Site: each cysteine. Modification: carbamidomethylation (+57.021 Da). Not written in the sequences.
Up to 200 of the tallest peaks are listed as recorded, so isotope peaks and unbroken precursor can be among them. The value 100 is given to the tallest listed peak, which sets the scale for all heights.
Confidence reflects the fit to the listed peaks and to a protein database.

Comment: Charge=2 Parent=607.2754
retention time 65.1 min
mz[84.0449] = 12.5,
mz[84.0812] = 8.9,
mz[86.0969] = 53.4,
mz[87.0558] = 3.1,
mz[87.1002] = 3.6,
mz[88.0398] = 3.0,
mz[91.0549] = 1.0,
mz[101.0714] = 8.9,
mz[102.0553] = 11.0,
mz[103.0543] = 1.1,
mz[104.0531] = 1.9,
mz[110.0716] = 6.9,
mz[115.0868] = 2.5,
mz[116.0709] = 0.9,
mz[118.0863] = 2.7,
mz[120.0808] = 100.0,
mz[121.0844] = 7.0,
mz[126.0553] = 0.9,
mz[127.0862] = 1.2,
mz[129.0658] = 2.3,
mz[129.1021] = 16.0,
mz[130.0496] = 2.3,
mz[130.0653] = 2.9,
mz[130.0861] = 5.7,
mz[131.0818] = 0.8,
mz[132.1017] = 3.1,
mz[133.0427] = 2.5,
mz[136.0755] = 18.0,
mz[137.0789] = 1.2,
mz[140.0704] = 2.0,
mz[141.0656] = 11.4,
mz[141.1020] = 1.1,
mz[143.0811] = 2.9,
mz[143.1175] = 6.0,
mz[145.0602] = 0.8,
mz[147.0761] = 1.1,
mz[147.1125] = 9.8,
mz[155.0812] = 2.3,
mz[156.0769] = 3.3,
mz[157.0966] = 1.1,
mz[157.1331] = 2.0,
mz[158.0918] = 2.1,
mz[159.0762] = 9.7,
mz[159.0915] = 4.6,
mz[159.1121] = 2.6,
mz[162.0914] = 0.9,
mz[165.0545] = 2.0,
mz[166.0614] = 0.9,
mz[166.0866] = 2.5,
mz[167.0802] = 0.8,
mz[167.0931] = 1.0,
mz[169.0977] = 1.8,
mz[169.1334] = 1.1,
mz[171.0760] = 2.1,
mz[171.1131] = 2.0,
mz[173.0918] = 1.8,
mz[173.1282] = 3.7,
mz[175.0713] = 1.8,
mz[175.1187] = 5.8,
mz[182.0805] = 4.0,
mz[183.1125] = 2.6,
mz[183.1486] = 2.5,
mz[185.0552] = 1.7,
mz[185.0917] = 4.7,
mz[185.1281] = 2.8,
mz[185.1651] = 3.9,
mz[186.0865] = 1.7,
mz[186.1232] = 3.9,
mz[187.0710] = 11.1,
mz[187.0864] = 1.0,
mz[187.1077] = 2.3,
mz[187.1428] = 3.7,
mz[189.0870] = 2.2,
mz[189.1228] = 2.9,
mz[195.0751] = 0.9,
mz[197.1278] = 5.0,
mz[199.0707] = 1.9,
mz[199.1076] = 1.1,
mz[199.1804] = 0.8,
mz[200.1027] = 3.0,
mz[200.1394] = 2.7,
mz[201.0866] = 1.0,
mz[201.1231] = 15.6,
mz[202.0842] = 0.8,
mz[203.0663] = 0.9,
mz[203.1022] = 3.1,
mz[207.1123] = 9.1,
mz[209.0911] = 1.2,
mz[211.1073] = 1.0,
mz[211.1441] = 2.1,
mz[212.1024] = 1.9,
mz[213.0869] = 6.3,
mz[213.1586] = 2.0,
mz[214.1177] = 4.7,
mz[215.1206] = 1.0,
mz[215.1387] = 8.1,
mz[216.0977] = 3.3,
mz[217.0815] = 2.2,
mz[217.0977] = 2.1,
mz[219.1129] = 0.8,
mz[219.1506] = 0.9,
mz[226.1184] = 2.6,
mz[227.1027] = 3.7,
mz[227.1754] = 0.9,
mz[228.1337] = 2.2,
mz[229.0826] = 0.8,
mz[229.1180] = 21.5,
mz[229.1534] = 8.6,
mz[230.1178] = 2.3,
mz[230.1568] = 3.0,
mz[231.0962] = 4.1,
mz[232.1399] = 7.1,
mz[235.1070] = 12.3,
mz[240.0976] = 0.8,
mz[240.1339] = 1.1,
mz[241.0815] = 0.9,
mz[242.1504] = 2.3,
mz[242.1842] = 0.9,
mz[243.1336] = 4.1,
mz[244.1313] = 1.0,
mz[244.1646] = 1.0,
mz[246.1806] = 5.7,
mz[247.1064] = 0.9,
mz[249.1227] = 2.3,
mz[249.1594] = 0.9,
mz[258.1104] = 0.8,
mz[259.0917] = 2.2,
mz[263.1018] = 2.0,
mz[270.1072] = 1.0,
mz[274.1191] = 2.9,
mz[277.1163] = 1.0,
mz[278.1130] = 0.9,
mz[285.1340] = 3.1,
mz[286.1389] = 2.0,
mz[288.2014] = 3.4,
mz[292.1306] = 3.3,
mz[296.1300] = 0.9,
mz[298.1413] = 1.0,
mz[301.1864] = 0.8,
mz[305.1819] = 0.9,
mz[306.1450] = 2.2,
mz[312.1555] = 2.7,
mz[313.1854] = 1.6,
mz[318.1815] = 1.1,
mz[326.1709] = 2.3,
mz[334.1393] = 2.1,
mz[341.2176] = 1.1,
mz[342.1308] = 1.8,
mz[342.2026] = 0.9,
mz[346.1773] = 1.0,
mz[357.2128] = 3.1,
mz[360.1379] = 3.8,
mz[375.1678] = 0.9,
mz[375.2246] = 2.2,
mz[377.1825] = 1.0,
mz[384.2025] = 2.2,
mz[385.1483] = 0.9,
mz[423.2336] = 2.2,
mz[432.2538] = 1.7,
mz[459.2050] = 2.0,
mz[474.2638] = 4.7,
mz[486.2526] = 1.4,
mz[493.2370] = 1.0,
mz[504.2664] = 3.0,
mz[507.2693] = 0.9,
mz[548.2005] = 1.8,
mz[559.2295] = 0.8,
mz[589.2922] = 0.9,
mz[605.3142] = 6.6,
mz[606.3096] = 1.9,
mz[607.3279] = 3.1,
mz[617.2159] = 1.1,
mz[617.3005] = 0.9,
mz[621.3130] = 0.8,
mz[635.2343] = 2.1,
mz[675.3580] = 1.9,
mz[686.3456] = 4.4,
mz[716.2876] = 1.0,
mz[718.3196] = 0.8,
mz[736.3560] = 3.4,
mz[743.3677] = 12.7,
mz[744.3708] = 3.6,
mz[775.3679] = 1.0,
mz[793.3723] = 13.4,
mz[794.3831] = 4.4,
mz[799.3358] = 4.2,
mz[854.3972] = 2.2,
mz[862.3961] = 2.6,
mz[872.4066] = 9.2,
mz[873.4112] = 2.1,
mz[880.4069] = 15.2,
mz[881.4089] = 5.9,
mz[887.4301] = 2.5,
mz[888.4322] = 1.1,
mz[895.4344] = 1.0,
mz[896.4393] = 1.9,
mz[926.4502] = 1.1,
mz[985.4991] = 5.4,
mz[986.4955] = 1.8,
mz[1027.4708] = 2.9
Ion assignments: 147.1125: y1; 246.1806: y2; 375.2246: y3; 504.2664: y4; 605.3142: y5; 736.3560: y6; 793.3723: y7; 880.4069: y8; 1027.4708: y9; 187.0710: b2; 334.1393: b3; 129.1021: y1-H2O; 130.0861: y1-NH3; 229.1534: y2-NH3; 357.2128: y3-H2O; 486.2526: y4-H2O; 775.3679: y7-H2O; 862.3961: y8-H2O; 159.0762: a2; 306.1450: a3; 274.1191: int FSG-H2O; 292.1306: int FSG; 342.1308: int TEE-H2O; 360.1379: int TEE; 459.2050: int TEEV; 84.0449: immonium E-H2O; 84.0812: immonium K-NH3; 88.0398: immonium D; 102.0553: immonium E; 104.0531: immonium M; 120.0808: immonium F; 121.0844: immonium F+i; 230.1568: y2-NH3+i; 881.4089: y8+i
Proposed peptides: {"ADFSGMTEEVK": 0.99}
Modified residues: none
Elemental formula: C51H80N12O20S
Precursor error: +2.5 ppm
Share of listed intensity explained: 37%
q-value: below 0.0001
Order taken from the database: A1-D2
Looks chimeric with: VEIEGPDIEGR, 2+, precursor 607.31. Ions: 175.1187: y1; 229.1180: b2; 232.1399: y2; 342.2026: b3; 474.2638: y4; 589.2922: y5; 686.3456: y6; 743.3677: y7; 872.4066: y8; 985.4991: y9

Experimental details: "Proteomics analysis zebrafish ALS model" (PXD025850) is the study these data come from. The sample was obtained from Danio rerio. Sample details: material: whole larvae; time: 6 days post fertilization. The protease here was trypsin. Spectrometer: Q Exactive.